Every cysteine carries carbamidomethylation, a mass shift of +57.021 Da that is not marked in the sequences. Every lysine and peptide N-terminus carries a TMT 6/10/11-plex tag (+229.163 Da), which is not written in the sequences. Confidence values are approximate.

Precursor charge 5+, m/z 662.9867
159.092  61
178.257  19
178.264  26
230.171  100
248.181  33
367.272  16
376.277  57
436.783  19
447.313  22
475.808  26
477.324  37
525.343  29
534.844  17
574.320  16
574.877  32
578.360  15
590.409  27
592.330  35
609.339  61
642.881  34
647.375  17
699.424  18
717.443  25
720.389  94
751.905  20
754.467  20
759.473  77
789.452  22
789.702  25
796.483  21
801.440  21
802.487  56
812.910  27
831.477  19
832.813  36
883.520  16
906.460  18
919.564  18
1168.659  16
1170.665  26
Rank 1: FAGSAGWEGTESLKKPEDKK
Probability correct: 0.90
Calculated monoisotopic mass: 3309.8947 Da; Intensity explained: 43%; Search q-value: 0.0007; Order taken from the database: F1-S4, G9-D18
Ion assignments: y1 376.28; y2²⁺ 367.27; y12³⁺ 759.47; y13³⁺ 802.49; y15³⁺ 883.52; b4 592.33; b6 720.39; b7 906.46; b4-H2O 574.32; imm(W) 159.09; intact tag 230.17

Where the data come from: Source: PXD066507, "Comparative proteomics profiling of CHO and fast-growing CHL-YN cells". Source organism: Cricetulus griseus. The sample: tmt channels: CHO-K1-IgG cells, CHL-YN-IgG cells, lung tissue (triplicates); fraction: 12. Peptides were generated by digestion with trypsin. Data were collected with HCD fragmentation on Orbitrap Fusion Lumos.